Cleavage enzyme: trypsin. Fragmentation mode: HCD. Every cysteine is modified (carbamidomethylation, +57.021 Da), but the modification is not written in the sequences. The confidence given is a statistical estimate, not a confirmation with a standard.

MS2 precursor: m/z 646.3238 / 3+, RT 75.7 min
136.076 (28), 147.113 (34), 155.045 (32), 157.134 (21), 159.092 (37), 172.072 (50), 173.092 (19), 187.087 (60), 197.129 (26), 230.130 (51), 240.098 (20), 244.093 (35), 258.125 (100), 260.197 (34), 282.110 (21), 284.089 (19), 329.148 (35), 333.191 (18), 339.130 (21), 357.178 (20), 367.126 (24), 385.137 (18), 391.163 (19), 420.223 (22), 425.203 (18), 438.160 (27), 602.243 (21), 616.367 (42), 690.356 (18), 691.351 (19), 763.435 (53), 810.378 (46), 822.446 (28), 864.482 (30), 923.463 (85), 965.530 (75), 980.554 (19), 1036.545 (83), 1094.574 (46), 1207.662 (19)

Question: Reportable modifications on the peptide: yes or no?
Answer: No modifications to list.

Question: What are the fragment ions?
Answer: y1 +K = 147.11, y2 +L = 260.20, y5 +NEI = 616.37, y6 +F = 763.44, y7 +T = 864.48, y8 +T = 965.53, y9 +E = 1094.57, y10 +I = 1207.66, b2 +GN = 172.07, b6 = 602.24, b2-NH3 = 155.05, b3-NH3 = 284.09, b4-NH3 = 385.14, int. AEQ = 329.15, int. NEI = 357.18, int. FNE = 391.16

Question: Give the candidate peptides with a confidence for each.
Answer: GNETAEQIETTFNEILK
Conf.: secure

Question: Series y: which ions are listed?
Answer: y1, y2, y5, y6, y7, y8, y9 and y10.

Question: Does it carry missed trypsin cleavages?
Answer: Zero.

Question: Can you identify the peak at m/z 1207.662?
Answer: At m/z 1207.662: y10, corresponding to the last 10 residues (IETTFNEILK), charge 1+.

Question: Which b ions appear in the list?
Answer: b2 and b6.